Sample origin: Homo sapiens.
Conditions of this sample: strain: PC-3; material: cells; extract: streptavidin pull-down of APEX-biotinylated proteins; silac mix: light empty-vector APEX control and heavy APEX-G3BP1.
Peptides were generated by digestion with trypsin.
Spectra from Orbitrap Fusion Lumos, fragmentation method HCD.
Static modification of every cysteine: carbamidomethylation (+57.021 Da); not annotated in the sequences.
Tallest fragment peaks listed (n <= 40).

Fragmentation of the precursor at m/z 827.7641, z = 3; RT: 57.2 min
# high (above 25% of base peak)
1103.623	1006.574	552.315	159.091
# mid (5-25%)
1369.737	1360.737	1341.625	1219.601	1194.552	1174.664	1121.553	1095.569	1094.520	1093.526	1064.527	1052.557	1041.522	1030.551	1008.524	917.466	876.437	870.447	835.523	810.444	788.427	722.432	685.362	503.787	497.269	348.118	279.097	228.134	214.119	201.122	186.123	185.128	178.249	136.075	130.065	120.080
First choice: NVSINTVTYEWAPPVQNQALAR(+10)
Reliability: 0.90
PTMs: a heavy SILAC label on R22
Calculated mass: 2480.2687 Da
Explained intensity: 66%
Cleavages seen: 7 of 21
Source protein: Testin (TES, Q9UGI8)
Protein positions: 103-124
Organism: Homo sapiens
Order not shown by the fragments: N1-V2, S3-E10, P14-V15, Q16-A21
Ion assignments:
- 136.075: imm(Y)
- 159.091: imm(W)
- 185.128: y1
- 186.123: a2
- 201.122: internal-SI
- 214.119: b2
- 228.134: internal-IN
- 503.787: y9^2+
- 552.315: y10^2+
- 810.444: y7
- 1006.574: y9
- 1103.623: y10
- 1121.553: b10
- 1174.664: y11
- 1360.737: y12